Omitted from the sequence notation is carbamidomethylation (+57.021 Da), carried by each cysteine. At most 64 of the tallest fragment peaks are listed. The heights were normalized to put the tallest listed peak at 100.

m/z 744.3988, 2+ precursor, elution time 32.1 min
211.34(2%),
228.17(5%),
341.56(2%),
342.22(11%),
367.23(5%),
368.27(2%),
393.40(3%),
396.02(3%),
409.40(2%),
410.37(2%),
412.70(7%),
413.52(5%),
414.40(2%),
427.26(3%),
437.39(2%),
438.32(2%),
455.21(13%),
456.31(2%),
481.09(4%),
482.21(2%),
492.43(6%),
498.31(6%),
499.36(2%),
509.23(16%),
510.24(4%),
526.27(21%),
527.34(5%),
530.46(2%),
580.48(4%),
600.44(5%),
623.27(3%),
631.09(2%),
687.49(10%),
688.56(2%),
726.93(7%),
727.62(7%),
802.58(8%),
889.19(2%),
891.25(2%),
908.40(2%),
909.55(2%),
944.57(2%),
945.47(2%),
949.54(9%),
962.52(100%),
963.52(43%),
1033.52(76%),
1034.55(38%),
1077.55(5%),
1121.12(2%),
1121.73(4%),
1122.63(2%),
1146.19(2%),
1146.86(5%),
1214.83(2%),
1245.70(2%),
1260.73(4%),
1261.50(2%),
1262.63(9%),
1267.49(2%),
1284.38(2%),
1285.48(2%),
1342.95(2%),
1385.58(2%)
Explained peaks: y3+ +YGK (367.23); y5+ +NV (580.48); y9+ (962.52); y10+ +A (1033.52); y12+ +NI (1260.73); b2+ +IN (228.17); b3+ +N (342.22); b4+ +I (455.21); b5+ +A (526.27); b6+ +P (623.27); b11+ (1121.73); y9-NH3+ (945.47); b4-NH3+ (438.32); b5-NH3+ (509.23); a4+ (427.26); a5+ (498.31); b4+ iso1 (456.31); b5-NH3+ iso1 (510.24); b5+ iso1 (527.34); y9+ iso1 (963.52); y10+ iso1 (1034.55); b11+ iso1 (1122.63)
Likeliest peptide: INNIAPEGVNVYGK
Confidence: 0.99
Mods: none; Calculated mass: 1486.7780 Da; Precursor error: +3.4 ppm; Measured neutral mass: 1486.783 Da

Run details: The study examines how salt (NaCl) concentration in the growth medium affects squalene metabolism in the thraustochytrid Thraustochytrium sp. ATCC 26185. Cells grown at 0 and 5 g/L NaCl were harvested at the point of highest specific squalene productivity and compared by fractionated proteomics. Experimental condition: organism: Thraustochytrium sp; strain: ATCC 26185; material: cells; treatment: NaCl 0 g/L. Digest: trypsin. Which fragmentation method? CID. MS2 resolution: low (0.5 m/z tolerance).